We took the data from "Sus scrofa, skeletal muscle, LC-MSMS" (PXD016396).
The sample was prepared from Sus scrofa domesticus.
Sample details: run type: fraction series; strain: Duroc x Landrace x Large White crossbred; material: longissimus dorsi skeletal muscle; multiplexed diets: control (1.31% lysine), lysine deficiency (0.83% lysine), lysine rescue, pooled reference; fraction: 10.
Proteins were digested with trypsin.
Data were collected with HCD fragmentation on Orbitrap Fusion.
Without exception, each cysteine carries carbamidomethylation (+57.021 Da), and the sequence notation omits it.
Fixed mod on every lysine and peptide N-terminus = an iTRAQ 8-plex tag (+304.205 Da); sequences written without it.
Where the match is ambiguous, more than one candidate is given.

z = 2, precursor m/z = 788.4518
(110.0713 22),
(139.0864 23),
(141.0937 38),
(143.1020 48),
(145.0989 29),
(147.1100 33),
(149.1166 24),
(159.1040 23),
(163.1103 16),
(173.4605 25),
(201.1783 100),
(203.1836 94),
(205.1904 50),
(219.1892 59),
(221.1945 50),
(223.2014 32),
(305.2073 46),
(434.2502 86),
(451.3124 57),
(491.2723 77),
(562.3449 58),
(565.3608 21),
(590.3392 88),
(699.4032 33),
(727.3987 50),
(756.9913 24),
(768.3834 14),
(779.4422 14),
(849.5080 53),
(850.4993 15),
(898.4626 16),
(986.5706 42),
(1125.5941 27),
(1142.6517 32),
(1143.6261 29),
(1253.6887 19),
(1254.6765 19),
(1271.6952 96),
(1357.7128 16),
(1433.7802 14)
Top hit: EGVHGGGLNK
Match confidence: high, 99%
Modified residues: only the fixed ones
Elemental formula: C54[13C]14H114N20[15N]2O20
Theoretical neutral mass: 1574.8990 Da
Explained intensity: 42%
Cleavages seen: 7 of 9
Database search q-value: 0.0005
Peak assignments: b3 590.3392, b1 434.2502, b2 491.2723, a3 562.3449, y1 451.3124, y6 849.5080, b4 727.3987, y7 986.5706, a4 699.4032, y9 1142.6517, b9 1125.5941, imm. H 110.0713, y2 565.3608, b7 898.4626, p-H2O 2+ 779.4422